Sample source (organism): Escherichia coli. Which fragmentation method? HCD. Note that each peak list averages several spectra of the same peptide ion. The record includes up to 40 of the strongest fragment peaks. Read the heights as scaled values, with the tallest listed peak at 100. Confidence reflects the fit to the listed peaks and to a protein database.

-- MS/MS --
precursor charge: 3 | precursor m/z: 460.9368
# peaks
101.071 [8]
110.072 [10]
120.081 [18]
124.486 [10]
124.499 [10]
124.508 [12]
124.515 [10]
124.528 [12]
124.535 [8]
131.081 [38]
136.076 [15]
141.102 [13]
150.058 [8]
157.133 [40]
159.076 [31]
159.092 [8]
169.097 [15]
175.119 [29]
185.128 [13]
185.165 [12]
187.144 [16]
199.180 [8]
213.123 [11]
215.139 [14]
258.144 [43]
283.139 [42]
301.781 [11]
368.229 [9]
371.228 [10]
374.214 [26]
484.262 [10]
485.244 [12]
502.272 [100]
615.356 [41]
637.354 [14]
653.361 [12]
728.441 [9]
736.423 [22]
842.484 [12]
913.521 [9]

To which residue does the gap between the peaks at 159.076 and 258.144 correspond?
Gap: 99.068 | Match: valine (V) | Residue mass: 99.068

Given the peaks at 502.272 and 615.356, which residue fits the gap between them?
The residue matching the gap of 113.084 is leucine or isoleucine (L/I), residue mass 113.084.

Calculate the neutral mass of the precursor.
1379.789 Da, calculated as (m/z − 1.00728) × 3.

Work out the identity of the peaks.
175.119 y1, 374.214 y3, 502.272 y4, 615.356 y5, 728.441 y6, 842.484 y7, 913.521 y8, 159.076 b2, 258.144 b3, 371.228 b4, 653.361 b7, 484.262 y4-H2O, 485.244 y4-NH3, 131.081 a2, 141.102 internal-PA-CO, 169.097 internal-PA, 283.139 internal-PAN, 101.071 imm. Q

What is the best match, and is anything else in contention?
SAVLPANLIQAQR
Est. probability: 0.99

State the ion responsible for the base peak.
m/z 502.272 is y4: the last 4 residues (QAQR), charge 1+.

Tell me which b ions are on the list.
b2, b3, b4 and b7.

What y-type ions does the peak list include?
y1, y3, y4, y5, y6, y7 and y8.